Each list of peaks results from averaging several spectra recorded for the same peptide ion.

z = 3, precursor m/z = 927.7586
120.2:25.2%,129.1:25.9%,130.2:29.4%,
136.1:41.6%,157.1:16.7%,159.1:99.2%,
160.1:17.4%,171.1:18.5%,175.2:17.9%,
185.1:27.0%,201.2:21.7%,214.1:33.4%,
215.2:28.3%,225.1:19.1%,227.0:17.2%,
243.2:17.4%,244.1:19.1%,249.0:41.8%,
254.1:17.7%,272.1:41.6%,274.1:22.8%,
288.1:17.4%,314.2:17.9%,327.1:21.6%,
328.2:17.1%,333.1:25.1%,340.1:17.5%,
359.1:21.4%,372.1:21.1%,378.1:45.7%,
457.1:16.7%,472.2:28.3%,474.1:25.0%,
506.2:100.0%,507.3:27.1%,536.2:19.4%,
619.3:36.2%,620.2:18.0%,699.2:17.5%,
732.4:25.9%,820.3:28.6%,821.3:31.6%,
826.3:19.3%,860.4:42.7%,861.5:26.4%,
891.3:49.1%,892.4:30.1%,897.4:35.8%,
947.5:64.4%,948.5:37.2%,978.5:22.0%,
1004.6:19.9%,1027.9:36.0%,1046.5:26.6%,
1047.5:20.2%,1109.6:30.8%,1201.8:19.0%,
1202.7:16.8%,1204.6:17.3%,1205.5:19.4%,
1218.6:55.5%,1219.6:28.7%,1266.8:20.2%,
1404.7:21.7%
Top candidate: TM[Oxidation]EWYVAN[Deamidated]SDYWGDVSGALLPHPR
Reliability: near certain, 99%
Close rivals: none found
Modifications: oxidation on M2 and deamidation on N8
Formula: C126H177N31O39S
Theoretical neutral mass: 2780.2541 Da
Intensity explained: 56%
Order not fixed by the main ion series: T1-M2, N8-Y11, G13-D14, G17-A18, P21-H22
Explained peaks:
immonium Y: 136.1
y1-H2O: 157.1
immonium W: 159.1
y1: 175.2
b2: 249.0
y2-H2O or y4(2+): 254.1
y2: 272.1
b3: 378.1
y4: 506.2
y4 iso1: 507.3
a4: 536.2
y5: 619.3
y5 iso1: 620.2
a5: 699.2
y6: 732.4
b6: 826.3
y8: 860.4
y8 iso1: 861.5
b7: 897.4
y9: 947.5
y9 iso1: 948.5
y18(2+): 978.5
y19(2+): 1027.9
y10: 1046.5
y10 iso1: 1047.5
y20(2+): 1109.6
y12: 1218.6
y12 iso1: 1219.6
y13: 1404.7

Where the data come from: The sample is from Zea mays. Acquired with HCD fragmentation. Expect fragment mass errors of up to 0.5 m/z.